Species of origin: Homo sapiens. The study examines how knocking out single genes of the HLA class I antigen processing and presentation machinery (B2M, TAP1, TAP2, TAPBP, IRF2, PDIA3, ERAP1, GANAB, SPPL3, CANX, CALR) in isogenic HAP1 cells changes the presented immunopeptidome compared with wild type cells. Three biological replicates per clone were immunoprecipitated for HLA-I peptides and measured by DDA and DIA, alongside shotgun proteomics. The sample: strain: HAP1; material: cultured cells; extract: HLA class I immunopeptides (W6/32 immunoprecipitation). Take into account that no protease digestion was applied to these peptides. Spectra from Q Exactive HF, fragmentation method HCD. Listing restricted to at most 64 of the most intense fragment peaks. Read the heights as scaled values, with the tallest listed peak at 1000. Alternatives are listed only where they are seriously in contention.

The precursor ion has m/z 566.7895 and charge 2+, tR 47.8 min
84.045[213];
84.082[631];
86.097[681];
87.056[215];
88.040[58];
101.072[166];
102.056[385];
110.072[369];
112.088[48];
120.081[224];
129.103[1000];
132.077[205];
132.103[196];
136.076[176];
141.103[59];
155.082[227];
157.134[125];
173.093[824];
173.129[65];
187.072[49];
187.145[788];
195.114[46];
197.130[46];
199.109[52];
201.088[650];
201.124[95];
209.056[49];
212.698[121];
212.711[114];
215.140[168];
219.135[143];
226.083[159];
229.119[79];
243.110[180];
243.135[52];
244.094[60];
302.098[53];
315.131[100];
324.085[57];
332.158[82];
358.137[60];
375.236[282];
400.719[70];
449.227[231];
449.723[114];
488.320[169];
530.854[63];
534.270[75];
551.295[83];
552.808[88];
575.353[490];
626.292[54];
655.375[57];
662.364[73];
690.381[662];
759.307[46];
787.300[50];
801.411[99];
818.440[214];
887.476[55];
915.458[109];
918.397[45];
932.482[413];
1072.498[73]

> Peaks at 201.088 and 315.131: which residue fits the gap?
Difference 114.043, in line with asparagine (N) (residue mass 114.043).

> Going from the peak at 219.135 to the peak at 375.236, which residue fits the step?
Difference 156.101, in line with arginine (R) (residue mass 156.101).

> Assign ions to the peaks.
{"132.103": "y1", "219.135": "y2", "375.236": "y3", "488.320": "y4", "575.353": "y5", "690.381": "y6", "818.440": "y7", "932.482": "y8", "201.088": "b2", "315.131": "b3", "201.124": "y2-18", "801.411": "y7-17", "400.719": "y7-18^2", "915.458": "y8-17", "173.093": "a2", "226.083": "internal EN-18", "243.110": "internal NQ", "244.094": "internal EN", "358.137": "internal NQD", "84.045": "Imm-E-18", "86.097": "Imm-L/I", "87.056": "Imm-N", "88.040": "Imm-D", "101.072": "Imm-Q", "102.056": "Imm-E", "112.088": "Imm-R-17"}

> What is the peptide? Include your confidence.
{"AENQDSLRSL": 0.99}

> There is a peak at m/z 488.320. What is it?
m/z: 488.320 | Ion: y4 | Description: the last 4 residues (LRSL), charge 1+

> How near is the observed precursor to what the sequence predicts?
The mass error is +11.0 ppm, as the calculated m/z is 566.7833.

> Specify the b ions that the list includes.
b2 and b3.

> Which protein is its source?
Stonin-1 (STON1, Q9Y6Q2), residues 239 to 248.